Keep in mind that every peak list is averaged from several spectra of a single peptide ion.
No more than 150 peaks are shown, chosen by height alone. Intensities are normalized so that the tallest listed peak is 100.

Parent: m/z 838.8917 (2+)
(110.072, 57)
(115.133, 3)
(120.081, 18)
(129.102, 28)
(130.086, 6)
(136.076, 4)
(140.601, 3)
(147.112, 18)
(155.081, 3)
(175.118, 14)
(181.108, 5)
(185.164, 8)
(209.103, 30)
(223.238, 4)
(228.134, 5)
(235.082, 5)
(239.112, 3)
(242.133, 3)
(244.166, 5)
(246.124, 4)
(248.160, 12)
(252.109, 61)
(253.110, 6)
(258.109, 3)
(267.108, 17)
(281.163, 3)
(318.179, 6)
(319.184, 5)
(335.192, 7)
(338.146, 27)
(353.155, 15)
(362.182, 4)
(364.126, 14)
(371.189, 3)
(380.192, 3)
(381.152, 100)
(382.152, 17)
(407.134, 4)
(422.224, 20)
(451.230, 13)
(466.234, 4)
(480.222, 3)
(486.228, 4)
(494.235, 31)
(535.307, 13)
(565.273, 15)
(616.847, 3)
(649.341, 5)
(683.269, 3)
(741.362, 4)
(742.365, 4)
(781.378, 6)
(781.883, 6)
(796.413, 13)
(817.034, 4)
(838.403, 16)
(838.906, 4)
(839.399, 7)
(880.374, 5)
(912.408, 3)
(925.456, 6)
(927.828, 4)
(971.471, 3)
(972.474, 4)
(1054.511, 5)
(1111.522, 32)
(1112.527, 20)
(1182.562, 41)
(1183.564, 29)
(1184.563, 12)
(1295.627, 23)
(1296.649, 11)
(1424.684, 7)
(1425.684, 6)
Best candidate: AHE[+43.9898]IAGEEFNLSSTK, 0.99
Mods: carboxylation on E3 | Elemental formula: C71H109N19O28 | Monoisotopic mass: 1675.7689 Da | Matched intensity: 43% | Protein: DNA polymerase I (polA, P00582) | Location: 570-584 | Taxon: Escherichia coli | Stretches of unproven order: A1-H2, E3-I4, F9-N10
Assigned peaks:
* 110.072 = imm(H)
* 1182.562 = y11
* 1111.522 = y10
* 209.103 = b2
* 1183.564 = y11 isotope
* 129.102 = y1-H2O
* 422.224 = y4
* 1112.527 = y10 isotope
* 120.081 = imm(F)
* 147.112 = y1
* 364.126 = b3-H2O
* 535.307 = y5
* 796.413 = y7
* 248.160 = y2
* 1184.563 = y11 2nd isotope
* 335.192 = y3
* 130.086 = y1-NH3
* 925.456 = y8
* 181.108 = a2
* 228.134 = NL internal
* 1054.511 = y9
* 371.189 = IAGE internal
* 258.109 = AGE internal

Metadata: The sample derives from Escherichia coli. Fragmented using HCD.